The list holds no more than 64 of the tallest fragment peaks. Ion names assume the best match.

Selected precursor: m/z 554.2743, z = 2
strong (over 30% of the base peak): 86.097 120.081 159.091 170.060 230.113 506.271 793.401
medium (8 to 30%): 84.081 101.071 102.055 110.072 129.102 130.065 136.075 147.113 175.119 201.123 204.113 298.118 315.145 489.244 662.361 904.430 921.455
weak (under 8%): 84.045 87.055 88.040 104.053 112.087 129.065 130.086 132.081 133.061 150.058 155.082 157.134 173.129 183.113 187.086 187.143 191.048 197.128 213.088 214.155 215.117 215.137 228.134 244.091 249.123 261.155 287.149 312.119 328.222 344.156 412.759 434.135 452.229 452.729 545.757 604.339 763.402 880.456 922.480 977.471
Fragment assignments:
y1 +R	175.119
y4 +PSF	506.271
y6 +GV	662.361
y7 +M	793.401
y8 +Q	921.455
b2 +WQ	315.145
y4-17	489.244
y8-17	904.430
y8-18^2+	452.229
b2-17	298.118
a2	287.149
precursor-17^2+	545.757
imm. Q-17	84.045
imm. Q	101.071
imm. M	104.053
imm. R-17	112.087
imm. F	120.081
imm. W	159.091
y8-18^2+ isotope	452.729
First choice: WQMGVPSFR
Confidence: 99%
Elemental formula: C51H74N14O12S
Monoisotopic mass: 1106.5331 Da
Mass error: +0.8 ppm
Explained intensity: 42%

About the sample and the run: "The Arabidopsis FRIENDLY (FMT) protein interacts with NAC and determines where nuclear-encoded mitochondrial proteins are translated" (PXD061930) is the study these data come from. Source organism: Arabidopsis thaliana. The study asks which proteins are near the Arabidopsis FRIENDLY (FMT) protein during translation, using TurboID proximity labelling. Seedlings expressing Turbo-FMT or the Turbo-YFP control were labelled with biotin, with or without prior cycloheximide to block translation. Biotinylated proteins were purified and identified by LC-MS/MS. Sample details: material: seedlings; time: 8 days growth, 6 h biotin labelling; medium: liquid medium; extract: streptavidin-purified biotinylated proteins, on-bead trypsin digest. The enzyme used for digestion was trypsin. Which instrument? Q Exactive Plus.